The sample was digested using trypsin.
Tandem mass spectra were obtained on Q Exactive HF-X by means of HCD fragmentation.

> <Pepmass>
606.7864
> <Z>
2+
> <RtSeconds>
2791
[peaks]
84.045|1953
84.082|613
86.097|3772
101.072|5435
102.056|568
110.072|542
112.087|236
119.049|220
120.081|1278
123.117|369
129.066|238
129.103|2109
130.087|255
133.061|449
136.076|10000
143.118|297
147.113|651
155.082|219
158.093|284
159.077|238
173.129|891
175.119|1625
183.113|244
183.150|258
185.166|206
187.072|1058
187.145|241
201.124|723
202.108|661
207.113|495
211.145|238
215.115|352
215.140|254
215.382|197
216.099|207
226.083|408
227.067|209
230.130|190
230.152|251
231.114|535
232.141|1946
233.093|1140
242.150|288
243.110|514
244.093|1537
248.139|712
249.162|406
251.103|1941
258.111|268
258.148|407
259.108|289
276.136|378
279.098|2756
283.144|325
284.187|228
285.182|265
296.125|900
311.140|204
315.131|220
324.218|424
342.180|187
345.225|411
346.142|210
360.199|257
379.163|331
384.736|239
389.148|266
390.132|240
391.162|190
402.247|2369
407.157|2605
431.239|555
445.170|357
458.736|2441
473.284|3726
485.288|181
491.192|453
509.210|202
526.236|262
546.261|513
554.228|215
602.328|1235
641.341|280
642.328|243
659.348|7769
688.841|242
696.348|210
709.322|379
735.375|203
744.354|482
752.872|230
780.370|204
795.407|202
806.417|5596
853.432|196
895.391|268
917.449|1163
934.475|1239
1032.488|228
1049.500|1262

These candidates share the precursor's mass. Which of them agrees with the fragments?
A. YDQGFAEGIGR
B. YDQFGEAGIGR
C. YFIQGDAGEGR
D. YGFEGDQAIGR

Final answer: B, YDQFGEAGIGR. The matched b and y ions number 10 for A, 13 for B, 4 for C and 6 for D.

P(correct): 0.99
Explained peaks:
* 84.05 = imm(E-H2O)
* 86.10 = imm(L/I)
* 101.07 = imm(Q)
* 102.06 = imm(E)
* 112.09 = imm(R-NH3)
* 120.08 = imm(F)
* 129.07 = internal AG
* 136.08 = imm(Y)
* 158.09 = y1-NH3
* 159.08 = internal GE-CO
* 175.12 = y1
* 187.07 = internal GE
* 215.12 = y2-NH3
* 216.10 = internal DQ-CO
* 232.14 = y2
* 242.15 = internal AGI
* 244.09 = internal DQ
* 248.14 = internal QF-CO
* 251.10 = a2
* 258.11 = internal GEA
* 276.14 = internal QF
* 279.10 = b2
* 315.13 = internal GEAG
* 345.23 = y3
* 379.16 = a3
* 389.15 = b3-H2O
* 390.13 = b3-NH3
* 391.16 = internal DQF
* 402.25 = y4
* 407.16 = b3
* 458.74 = y9-H2O(2+)
* 473.28 = y5
* 554.23 = b4
* 602.33 = y6
* 641.34 = y7-H2O
* 642.33 = y7-NH3
* 659.35 = y7
* 806.42 = y8
* 917.45 = y9-NH3
* 934.48 = y9
* 1049.50 = y10